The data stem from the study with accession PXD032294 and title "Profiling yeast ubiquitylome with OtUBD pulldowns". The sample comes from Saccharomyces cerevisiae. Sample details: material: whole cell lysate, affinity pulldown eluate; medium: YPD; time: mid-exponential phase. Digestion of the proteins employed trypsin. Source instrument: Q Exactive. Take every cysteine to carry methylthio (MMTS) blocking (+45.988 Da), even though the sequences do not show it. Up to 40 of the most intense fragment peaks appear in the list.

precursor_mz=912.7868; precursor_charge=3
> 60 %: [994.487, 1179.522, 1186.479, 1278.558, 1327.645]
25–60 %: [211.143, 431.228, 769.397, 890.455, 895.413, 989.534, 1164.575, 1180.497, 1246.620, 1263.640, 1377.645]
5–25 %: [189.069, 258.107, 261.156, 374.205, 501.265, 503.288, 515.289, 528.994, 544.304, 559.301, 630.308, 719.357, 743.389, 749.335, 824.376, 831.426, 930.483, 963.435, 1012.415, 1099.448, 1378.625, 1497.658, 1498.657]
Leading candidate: DTGKVELFVQEIVVSEEDSEKNNK
Confidence: 99%
Chemical formula: C117H190N30O45
Calculated mass: 2735.3501 Da
Precursor mass error: -4.2 ppm
Intensity explained: 36%
Bonds covered: 14 of 23
Protein match: Post-transcriptional regulator MKT1 (MKT1, P40850)
Species: Saccharomyces cerevisiae
Order not shown by the fragments: D1-V5, S15-E16, E17-D18, S19-E20, K21-N22, N23-K24
Assignments:
y11: 1278.558
y10: 1179.522
b8: 890.455
y12: 1377.645
b11: 1246.620
b9: 989.534
y8: 963.435
y6: 719.357
b6: 630.308
b10²⁺: 559.301
b5: 501.265
y4: 503.288
b7: 743.389
y2: 261.156